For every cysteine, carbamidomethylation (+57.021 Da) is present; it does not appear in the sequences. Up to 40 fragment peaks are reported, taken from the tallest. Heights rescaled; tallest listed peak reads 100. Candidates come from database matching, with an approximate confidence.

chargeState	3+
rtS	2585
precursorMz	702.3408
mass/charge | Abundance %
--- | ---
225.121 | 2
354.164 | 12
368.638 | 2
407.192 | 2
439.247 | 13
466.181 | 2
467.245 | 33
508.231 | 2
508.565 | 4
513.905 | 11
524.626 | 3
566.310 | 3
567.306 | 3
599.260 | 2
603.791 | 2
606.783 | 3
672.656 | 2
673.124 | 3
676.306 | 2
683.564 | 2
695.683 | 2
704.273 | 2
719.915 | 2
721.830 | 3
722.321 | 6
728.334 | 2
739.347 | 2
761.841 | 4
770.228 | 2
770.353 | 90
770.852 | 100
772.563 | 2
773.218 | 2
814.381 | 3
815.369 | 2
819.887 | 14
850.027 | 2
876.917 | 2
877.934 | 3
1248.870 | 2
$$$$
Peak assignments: 466.181 [y(3) +MCR], 407.192 [y(6)++ +PIH], 606.783 [y(9)++ +NER], 721.830 [y(11)++ +TE], 770.353 [y(12)++ +P], 819.887 [y(13)++ +V], 225.121 [b(2) +[Gln->pyro-Glu]-QL], 354.164 [b(3) +E], 467.245 [b(4) +L], 566.310 [b(5) +V], 761.841 [y(12)-NH3++], 770.852 [y(12)++ iso1]
Call: [Gln->pyro-Glu]-QLELVPTENERPIHMCR (99%)
Calculated monoisotopic mass: 2104.0194 Da
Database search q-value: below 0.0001
Measured neutral mass: 2104.001 Da

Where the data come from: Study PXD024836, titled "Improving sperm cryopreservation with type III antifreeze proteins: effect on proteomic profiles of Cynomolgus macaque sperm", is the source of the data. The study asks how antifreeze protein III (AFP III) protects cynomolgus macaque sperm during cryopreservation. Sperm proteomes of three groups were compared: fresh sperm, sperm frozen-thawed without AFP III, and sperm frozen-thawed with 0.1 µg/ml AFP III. Experimental condition: organism: Macaca fascicularis; material: sperm. Digest: trypsin. The experiment used timsTOF Pro as its mass spectrometer.